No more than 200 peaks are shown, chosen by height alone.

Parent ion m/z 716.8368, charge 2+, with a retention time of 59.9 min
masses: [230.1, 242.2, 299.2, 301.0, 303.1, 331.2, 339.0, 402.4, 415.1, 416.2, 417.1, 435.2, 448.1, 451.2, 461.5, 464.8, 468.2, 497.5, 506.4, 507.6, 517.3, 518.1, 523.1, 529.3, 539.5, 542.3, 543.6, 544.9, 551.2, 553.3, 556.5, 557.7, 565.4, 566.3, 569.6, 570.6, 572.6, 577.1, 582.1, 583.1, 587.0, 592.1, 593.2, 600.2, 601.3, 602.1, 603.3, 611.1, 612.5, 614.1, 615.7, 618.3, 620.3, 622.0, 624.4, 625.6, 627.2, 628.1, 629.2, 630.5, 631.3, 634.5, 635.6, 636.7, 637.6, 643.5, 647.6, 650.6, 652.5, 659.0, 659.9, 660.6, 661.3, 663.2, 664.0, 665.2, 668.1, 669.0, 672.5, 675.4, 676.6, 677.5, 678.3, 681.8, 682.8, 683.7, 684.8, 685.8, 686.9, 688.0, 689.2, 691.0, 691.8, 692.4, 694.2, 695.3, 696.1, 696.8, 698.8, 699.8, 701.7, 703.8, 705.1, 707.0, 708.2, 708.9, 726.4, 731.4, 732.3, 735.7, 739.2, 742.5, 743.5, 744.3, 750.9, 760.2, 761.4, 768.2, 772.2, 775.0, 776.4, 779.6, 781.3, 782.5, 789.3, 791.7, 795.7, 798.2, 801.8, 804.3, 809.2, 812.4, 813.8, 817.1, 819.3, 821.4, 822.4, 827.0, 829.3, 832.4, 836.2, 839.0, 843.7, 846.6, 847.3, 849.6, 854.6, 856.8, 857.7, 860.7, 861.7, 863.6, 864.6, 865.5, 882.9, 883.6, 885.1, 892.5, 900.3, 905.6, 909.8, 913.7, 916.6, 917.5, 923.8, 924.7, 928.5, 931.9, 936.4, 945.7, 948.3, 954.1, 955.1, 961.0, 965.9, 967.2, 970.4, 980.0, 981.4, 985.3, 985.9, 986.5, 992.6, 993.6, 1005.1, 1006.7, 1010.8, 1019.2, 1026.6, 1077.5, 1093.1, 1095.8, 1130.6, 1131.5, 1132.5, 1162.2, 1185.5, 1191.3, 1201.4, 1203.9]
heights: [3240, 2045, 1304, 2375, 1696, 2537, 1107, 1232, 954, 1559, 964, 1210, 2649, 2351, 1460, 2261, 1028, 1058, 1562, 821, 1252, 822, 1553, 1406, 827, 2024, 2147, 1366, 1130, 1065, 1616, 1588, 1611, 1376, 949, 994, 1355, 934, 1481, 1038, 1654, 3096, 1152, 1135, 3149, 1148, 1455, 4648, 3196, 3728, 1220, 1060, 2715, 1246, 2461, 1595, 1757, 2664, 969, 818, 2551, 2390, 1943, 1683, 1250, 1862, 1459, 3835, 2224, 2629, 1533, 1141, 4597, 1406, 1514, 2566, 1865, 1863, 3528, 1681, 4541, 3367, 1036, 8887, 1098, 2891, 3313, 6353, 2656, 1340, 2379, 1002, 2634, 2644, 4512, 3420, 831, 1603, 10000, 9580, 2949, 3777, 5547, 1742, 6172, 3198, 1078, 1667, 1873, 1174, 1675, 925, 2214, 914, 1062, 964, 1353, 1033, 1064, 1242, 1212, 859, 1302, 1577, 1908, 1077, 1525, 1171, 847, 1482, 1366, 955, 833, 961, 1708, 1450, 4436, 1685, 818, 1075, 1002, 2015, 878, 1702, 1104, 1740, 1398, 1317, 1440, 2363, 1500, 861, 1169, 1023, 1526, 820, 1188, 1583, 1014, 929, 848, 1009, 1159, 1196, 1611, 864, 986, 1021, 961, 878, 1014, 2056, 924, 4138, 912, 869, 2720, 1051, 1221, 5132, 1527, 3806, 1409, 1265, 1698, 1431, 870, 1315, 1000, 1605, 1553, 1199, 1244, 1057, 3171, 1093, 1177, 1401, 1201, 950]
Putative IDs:
* NDAFYQDYLAGR - 99%
Mods: none; Calculated mass: 1431.6419 Da; Mass error: +12.0 ppm; Matched intensity: 11%; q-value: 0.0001; Stretches of unproven order: N1-D2, D7-Y8, G11-R12
Annotated peaks: {"230.1": "b2", "301.0": "b3", "303.1": "y3", "416.2": "y4", "448.1": "b4", "611.1": "b5", "694.2": "y6", "708.2": "precursor-H2O^2", "739.2": "b6", "822.4": "y7", "985.3": "y8", "1132.5": "y9", "1201.4": "b10"}

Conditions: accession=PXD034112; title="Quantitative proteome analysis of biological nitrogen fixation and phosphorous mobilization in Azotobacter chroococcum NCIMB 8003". Cells washed in phosphate buffer, sonicated, proteins precipitated with 2D Clean-Up kit, resuspended in urea buffer; label-free LC-MS/MS on Orbitrap Fusion. The sample: organism: Azotobacter chroococcum; strain: NCIMB 8003; material: cells. The digest was prepared with trypsin. Fragmentation: CID; instrument: Orbitrap Fusion. The fragment scans are low resolution (about ±0.5 m/z).